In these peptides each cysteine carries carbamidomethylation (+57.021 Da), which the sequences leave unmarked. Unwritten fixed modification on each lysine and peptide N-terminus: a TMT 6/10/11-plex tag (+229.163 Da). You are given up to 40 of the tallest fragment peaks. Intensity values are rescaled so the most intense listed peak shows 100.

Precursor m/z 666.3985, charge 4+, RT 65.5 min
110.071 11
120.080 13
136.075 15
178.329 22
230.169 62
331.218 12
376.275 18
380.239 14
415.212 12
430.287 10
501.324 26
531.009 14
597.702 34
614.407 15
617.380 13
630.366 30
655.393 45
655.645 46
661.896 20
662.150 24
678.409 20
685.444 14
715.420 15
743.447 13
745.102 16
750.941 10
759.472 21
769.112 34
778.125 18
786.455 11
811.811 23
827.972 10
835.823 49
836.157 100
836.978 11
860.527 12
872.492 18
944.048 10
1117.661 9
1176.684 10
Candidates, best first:
1. TVAELEAEKAATITPFRK 99%
Elemental formula: C112[13C]12H207N26[15N]3O34; Calculated mass: 2661.5674 Da; Precursor mass error: -0.9 ppm; Matched intensity: 54%; Backbone bonds with an ion: 14 of 17; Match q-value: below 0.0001; Protein: NAD(P) transhydrogenase, mitochondrial (NNT, Q13423); Position in protein: 454-471; Protein's organism: Homo sapiens
Marked peaks:
y1: 376.275
y9++: 617.380
y10+++: 531.009
y11++: 860.527
y12+++: 597.702
y14+++: 678.409
y16+++: 745.102
y17+++: 778.125
b1: 331.218
b2: 430.287
b3: 501.324
b4: 630.366
b5: 743.447
b6: 872.492
b9++: 715.420
b10++: 750.941
b11++: 786.455
b12++: 836.978
b14++: 944.048
y4-NH3: 759.472
y4-NH3++: 380.239
b12-H2O++: 827.972
p-H2O++++: 661.896
p-NH3++++: 662.150
immonium F: 120.080
cleaved tag: 230.169

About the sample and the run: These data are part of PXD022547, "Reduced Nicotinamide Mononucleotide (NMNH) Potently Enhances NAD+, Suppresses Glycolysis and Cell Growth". This sample is of Homo sapiens origin. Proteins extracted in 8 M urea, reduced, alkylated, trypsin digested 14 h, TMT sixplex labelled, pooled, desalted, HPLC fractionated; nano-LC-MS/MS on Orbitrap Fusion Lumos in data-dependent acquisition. Sample conditions: material: cultured cells. The digestion used trypsin. The peptide ions were fragmented by HCD; the mass spectrometer was Orbitrap Fusion Lumos.